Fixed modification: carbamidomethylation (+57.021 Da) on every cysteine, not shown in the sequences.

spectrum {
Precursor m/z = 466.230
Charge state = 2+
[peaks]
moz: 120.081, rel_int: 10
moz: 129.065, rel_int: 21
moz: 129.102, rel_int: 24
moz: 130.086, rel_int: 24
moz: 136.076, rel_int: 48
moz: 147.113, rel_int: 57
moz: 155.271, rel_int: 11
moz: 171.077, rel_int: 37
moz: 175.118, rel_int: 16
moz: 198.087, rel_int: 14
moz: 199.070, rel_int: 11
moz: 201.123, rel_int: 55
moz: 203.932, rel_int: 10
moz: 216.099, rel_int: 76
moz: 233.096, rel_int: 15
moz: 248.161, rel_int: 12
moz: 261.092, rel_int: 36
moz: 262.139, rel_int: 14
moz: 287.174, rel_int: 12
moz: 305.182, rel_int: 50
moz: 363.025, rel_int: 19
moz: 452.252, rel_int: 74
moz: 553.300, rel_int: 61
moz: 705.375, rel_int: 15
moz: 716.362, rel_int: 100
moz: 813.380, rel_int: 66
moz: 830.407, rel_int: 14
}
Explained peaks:
147.113 y1
248.161 y2
305.182 y3
452.252 y4
553.300 y5
716.362 y6
830.407 y7
216.099 b2
129.102 y1-H2O
130.086 y1-NH3
287.174 y3-H2O
813.380 y7-NH3
198.087 b2-H2O
199.070 b2-NH3
120.081 imm(F)
136.076 imm(Y)
First choice: TNYTFGTK (confidence 0.99)
Mods: none; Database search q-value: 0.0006; Neutral mass: 930.445 Da; Residues the ladder does not order: none

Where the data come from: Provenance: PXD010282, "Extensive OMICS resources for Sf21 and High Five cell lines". The study's record names Spodoptera frugiperda and Trichoplusia ni. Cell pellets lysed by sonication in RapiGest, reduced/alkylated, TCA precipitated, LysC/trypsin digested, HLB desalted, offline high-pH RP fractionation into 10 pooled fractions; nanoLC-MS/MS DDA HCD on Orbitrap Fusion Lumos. The sample: strain: High Five; material: cells; extract: tryptic peptides, high pH reversed-phase prefractionated; method: MaxQuant Andromeda peak list, HCD FTMS. Digestion of the proteins employed trypsin. The software merged each recognised isotope cluster into one peak at charge 1.